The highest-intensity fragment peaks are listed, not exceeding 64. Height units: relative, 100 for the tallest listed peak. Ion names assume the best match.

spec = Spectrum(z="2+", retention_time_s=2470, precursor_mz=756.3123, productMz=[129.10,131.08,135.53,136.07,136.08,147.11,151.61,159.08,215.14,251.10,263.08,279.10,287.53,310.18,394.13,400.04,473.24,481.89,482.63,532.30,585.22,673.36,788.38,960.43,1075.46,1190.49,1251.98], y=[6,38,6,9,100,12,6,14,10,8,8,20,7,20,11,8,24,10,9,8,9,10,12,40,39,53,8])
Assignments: 129.10 y1-H2O; 131.08 a2; 136.08 immonium Y; 147.11 y1; 159.08 b2; 251.10 internal-YD-CO; 279.10 internal-YD; 310.18 y2; 394.13 internal-YDD; 473.24 y3; 673.36 y5; 788.38 y6; 960.43 y8; 1075.46 y9; 1190.49 y10
Proposed peptides:
* SAYDDGDDSIYYK, 0.99
Modifications: none; Intensity explained: 81%; Backbone bonds with an ion: 9 of 12; Protein match: Uncharacterized protein (MEDL_48358, A0A8S3TQ41); Specificity: one end was not made by the enzyme; Order taken from the database: S1-A2, G6-D7, S9-I10

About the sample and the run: Organism: Mytilus edulis. For digestion, trypsin was used. Run on Orbitrap Fusion.